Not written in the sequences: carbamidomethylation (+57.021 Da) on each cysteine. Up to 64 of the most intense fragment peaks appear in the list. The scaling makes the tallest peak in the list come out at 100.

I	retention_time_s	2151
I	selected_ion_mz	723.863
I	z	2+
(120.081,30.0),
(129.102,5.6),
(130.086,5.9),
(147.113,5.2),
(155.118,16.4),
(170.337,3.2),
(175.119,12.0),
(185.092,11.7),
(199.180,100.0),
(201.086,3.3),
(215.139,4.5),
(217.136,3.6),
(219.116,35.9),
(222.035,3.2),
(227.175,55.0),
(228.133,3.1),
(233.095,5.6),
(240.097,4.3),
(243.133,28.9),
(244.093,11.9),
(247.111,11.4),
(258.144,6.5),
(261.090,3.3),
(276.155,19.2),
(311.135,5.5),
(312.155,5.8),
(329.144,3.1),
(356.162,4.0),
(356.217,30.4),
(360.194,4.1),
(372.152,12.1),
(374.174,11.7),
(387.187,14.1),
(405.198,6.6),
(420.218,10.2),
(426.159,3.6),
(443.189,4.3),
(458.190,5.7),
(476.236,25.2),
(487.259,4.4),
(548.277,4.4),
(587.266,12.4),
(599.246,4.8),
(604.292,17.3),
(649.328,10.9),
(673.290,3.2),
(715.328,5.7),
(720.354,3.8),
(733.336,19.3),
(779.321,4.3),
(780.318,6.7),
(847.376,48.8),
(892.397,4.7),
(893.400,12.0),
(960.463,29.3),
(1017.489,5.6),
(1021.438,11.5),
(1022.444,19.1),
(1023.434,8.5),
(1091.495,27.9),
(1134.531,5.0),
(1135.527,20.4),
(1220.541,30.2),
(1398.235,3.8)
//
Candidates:
1. LLEMLNEQAEEK	confident, 99%
PTMs: none; Explained intensity: 67%; Backbone bonds with an ion: 10 of 11; Measured neutral mass: 1445.711 Da; Residues whose order the peaks leave open: none
Peak annotations:
- a2, 199.180
- b2, 227.175
- y7, 847.376
- b3, 356.217
- y10, 1220.541
- y8, 960.463
- LE internal, 243.133
- y9, 1091.495
- y4, 476.236
- y6, 733.336
- y2, 276.155
- y5, 604.292
- y3-H2O, 387.187
- y5-NH3, 587.266
- NEQ internal, 372.152
- NE internal, 244.093
- LEM internal, 374.174
- y3, 405.198
- y2-H2O, 258.144
- y1-NH3, 130.086
- EQAE internal, 458.190
- y6-H2O, 715.328
- EM-CO internal, 233.095
- y1-H2O, 129.102
- EQA-H2O internal, 311.135
- y1, 147.113
- LE-CO internal, 215.139
- b4, 487.259
- NEQA internal, 443.189
- LEM-H2O internal, 356.162
- AE internal, 201.086
- EM internal, 261.090
- LN internal, 228.133
- EQA internal, 329.144

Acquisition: The digest was prepared with trypsin. Spectrometer: Orbitrap Fusion.